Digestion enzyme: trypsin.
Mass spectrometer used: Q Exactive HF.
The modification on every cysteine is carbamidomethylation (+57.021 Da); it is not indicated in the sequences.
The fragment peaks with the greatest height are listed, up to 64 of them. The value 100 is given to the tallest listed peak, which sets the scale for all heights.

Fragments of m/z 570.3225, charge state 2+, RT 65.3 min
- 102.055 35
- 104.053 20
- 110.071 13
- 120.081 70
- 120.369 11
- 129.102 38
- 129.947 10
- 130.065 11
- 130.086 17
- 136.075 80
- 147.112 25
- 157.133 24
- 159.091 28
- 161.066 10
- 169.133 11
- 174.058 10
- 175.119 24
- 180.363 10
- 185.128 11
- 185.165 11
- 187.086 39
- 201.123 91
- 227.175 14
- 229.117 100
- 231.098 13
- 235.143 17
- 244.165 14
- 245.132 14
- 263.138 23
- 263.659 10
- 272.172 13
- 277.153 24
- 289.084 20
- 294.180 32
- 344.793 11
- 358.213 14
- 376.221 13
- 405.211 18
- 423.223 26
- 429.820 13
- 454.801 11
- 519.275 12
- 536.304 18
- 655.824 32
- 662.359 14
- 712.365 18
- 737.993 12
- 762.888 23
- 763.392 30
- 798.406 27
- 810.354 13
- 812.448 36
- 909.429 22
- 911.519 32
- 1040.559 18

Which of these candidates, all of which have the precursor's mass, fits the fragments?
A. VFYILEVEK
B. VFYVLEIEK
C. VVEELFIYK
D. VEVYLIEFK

VEVYLIEFK, labeled D. Count the b and y ions that match: 2 for A, 2 for B, 3 for C and 8 for D.

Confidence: confident
Ion assignments: 229.12 -> b2, 201.12 -> a2, 136.08 -> imm Y, 120.08 -> imm F, 129.10 -> y1-H2O, 812.45 -> y6, 102.06 -> imm E, 294.18 -> y2, 911.52 -> y7, 423.22 -> y3, 147.11 -> y1, 277.15 -> y2-NH3, 263.14 -> internal VY, 1040.56 -> y8, 405.21 -> y3-H2O, 536.30 -> y4, 235.14 -> internal VY-CO, 130.09 -> y1-NH3, 227.18 -> internal LI, 376.22 -> internal VYL, 519.28 -> y4-NH3